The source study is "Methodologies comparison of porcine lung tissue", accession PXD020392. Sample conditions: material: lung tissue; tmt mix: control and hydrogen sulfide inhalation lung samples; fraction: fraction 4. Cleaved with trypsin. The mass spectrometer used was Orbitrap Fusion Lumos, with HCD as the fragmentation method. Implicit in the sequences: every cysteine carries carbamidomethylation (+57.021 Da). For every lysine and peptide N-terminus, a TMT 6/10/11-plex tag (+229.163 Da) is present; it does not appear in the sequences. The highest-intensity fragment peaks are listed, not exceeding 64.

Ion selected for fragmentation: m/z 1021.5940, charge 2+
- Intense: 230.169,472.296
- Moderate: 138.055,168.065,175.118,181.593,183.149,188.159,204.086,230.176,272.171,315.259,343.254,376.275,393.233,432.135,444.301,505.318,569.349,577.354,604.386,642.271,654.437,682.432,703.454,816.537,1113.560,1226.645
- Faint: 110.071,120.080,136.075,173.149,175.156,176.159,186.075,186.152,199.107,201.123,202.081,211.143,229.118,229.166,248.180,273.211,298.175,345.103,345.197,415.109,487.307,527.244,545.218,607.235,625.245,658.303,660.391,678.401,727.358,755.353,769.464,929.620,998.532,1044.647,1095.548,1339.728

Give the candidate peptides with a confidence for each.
{"LEPISNDDLLVVEK": 0.99}

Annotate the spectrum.
  183.149 int(PI-CO)
  201.123 int(IS)
  202.081 int(SN)
  211.143 int(PI)
  229.118 int(DL)
  230.169 tag ion
  298.175 int(PIS)
  315.259 a1
  343.254 b1
  345.103 int(NDD)
  376.275 y1
  432.135 int(SNDD)
  444.301 a2
  472.296 b2
  487.307 y2-H2O
  505.318 y2
  527.244 int(PISND)
  569.349 b3
  604.386 y3
  642.271 int(PISNDD)
  654.437 a4
  682.432 b4
  703.454 y4
  769.464 b5
  816.537 y5
  929.620 y6
  998.532 b7
  1044.647 y7
  1095.548 b8-H2O
  1113.560 b8
  1226.645 b9
  1339.728 b10

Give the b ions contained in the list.
b1, b2, b3, b4, b5, b7, b8, b9 and b10.

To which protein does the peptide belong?
Myoferlin (MYOF, A0A8D1DCJ4), residues 554 to 567; it is shared, with other genes numbering 2.

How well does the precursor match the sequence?
The deviation from the calculated m/z of 1021.5929 is +1.1 ppm.

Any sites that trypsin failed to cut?
No site was missed.